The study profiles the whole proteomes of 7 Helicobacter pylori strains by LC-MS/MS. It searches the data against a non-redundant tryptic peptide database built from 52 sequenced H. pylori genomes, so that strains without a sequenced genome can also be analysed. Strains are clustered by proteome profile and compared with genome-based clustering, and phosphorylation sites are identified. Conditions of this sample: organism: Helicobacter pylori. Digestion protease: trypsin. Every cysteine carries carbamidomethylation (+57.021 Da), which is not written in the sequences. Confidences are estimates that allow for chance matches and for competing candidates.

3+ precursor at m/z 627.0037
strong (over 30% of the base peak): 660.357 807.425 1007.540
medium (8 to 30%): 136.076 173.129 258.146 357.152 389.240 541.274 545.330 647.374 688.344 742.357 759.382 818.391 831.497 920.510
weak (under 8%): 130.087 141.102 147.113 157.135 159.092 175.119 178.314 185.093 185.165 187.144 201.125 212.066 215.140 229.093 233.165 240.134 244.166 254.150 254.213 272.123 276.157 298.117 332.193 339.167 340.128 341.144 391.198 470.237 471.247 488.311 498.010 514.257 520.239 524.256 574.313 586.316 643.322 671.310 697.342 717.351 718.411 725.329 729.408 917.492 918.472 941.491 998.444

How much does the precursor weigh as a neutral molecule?
1877.989 Da [(m/z − 1.00728) × 3].

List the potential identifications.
{"NNQLAFALSLFN[+0.9840]GVLEK": "secure, 99%"}

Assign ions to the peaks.
130.087 [y1-NH3], 147.113 [y1], 173.129 [internal LS-CO], 201.125 [internal LS], 212.066 [b2-NH3], 229.093 [b2], 258.146 [y2-H2O], 272.123 [internal N[+0.9840]GV], 276.157 [y2], 340.128 [b3-NH3], 357.152 [b3], 389.240 [y3], 470.237 [b4], 488.311 [y4], 541.274 [b5], 545.330 [y5], 660.357 [y6], 671.310 [b6-NH3], 688.344 [b6], 742.357 [b7-NH3], 759.382 [b7], 807.425 [y7], 920.510 [y8], 941.491 [b9-H2O], 1007.540 [y9]

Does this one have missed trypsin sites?
It has none.